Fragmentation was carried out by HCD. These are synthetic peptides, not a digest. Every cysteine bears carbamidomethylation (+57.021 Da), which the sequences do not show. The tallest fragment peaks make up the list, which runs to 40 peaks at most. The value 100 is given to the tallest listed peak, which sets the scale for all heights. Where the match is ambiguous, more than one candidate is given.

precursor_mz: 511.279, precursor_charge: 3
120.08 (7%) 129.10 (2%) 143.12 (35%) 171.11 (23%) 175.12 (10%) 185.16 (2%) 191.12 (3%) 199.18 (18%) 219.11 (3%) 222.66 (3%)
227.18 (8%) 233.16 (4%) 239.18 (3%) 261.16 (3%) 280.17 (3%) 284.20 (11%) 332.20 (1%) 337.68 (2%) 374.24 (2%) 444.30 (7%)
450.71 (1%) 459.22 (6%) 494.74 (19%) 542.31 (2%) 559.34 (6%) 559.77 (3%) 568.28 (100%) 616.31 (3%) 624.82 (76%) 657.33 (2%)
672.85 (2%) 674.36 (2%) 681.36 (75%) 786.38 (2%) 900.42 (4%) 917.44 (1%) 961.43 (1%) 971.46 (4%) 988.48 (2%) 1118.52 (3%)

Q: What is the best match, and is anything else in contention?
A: AVIIFANEDDIRR
Probability correct: 0.99

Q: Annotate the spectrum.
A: 568.28 [y9++], 624.82 [y10++], 681.36 [y11++], 143.12 [a2+], 171.11 [b2+], 494.74 [y8++], 199.18 [internal II-CO], 284.20 [b3+], 175.12 [y1+], 227.18 [internal II], 444.30 [y3+], 120.08 [immonium F], 459.22 [y7++], 233.16 [internal IF-CO], 900.42 [y7-NH3+], 971.46 [y8-NH3+], 559.77 [y9-NH3++], 280.17 [y4++], 616.31 [y10-NH3++], 1118.52 [y9-NH3+], 222.66 [y3++], 261.16 [internal IF], 191.12 [internal FA-CO], 219.11 [internal FA], 672.85 [y11-NH3++], 657.33 [y5-NH3+], 674.36 [y5+], 337.68 [y5++], 542.31 [y4-NH3+], 988.48 [y8+], 786.38 [y6-NH3+], 374.24 [internal IIF], 450.71 [y7-NH3++], 917.44 [y7+], 332.20 [internal IFA]

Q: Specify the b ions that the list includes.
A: b2 and b3.

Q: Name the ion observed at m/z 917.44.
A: The ion observed at m/z 917.44 is y7+. It represents the last 7 residues (NEDDIRR), charge 1+.

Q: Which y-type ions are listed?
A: y1, y3, y4, y5, y7, y8, y9, y10 and y11.

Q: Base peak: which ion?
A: mz=568.28; ion=y9++; description=the last 9 residues (FANEDDIRR), charge 2+